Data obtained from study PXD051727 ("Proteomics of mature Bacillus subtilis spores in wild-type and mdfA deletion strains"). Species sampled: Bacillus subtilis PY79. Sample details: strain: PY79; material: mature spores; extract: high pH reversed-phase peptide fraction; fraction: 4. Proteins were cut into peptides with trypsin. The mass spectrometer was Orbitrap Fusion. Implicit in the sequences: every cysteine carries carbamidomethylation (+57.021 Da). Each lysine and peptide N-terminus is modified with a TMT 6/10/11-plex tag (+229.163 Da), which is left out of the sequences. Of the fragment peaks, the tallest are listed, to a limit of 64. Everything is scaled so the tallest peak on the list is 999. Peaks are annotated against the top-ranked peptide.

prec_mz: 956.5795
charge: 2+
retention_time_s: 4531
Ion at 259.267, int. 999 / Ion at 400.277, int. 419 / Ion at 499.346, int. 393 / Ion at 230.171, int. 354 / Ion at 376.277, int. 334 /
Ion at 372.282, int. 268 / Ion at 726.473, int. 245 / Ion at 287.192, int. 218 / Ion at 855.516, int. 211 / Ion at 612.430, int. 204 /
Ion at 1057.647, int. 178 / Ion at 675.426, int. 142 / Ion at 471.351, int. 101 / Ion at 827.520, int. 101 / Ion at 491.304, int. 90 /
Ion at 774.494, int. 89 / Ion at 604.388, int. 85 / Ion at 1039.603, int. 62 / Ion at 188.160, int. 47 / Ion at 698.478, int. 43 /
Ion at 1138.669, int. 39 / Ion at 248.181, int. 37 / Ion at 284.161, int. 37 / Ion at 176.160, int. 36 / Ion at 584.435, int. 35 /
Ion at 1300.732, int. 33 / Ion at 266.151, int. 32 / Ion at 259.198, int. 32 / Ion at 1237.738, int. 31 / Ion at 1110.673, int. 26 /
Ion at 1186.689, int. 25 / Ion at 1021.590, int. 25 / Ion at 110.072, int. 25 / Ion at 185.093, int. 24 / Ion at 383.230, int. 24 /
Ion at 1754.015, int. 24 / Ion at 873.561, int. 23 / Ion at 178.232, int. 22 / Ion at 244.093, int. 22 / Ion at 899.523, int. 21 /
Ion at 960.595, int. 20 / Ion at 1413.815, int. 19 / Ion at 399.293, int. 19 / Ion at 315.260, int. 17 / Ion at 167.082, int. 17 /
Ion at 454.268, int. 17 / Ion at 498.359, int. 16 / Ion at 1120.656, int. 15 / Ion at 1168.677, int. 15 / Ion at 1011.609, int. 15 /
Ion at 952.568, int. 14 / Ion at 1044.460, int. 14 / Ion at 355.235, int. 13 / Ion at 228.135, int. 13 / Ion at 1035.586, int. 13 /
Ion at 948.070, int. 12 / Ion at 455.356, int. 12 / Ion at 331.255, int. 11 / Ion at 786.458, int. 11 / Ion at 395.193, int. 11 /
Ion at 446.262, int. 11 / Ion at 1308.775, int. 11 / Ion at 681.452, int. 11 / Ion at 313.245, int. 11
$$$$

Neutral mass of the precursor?
Multiplying (m/z − 1.00728) by 2 gives a neutral mass of 1911.144 Da.

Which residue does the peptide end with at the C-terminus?
K (lysine).

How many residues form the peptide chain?
14 residues in total.

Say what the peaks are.
376.28 y1, 491.30 y2, 604.39 y3, 675.43 y4, 774.49 y5, 873.56 y6, 960.60 y7, 1057.65 y8, 1186.69 y9, 1300.73 y10, 1413.82 y11, 287.19 b1, 400.28 b2, 499.35 b3, 612.43 b4, 726.47 b5, 855.52 b6, 952.57 b7, 1039.60 b8, 1138.67 b9, 1237.74 b10, 1308.78 b11, 1168.68 y9-H2O, 1021.59 b8-H2O, 1120.66 b9-H2O, 259.20 a1, 372.28 a2, 471.35 a3, 584.44 a4, 698.48 a5, 827.52 a6, 1011.61 a8, 1110.67 a9, 948.07 precursor-NH3++, 167.08 internal-PS-H2O, 185.09 internal-PS, 228.14 internal-LN, 244.09 internal-NE, 266.15 internal-PSV-H2O, 284.16 internal-PSV, 383.23 internal-PSVV, 454.27 internal-PSVVA, 230.17 tag ion

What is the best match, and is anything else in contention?
GIVLNEPSVVALDK
Posterior probability: 0.99

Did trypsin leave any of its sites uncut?
It has none.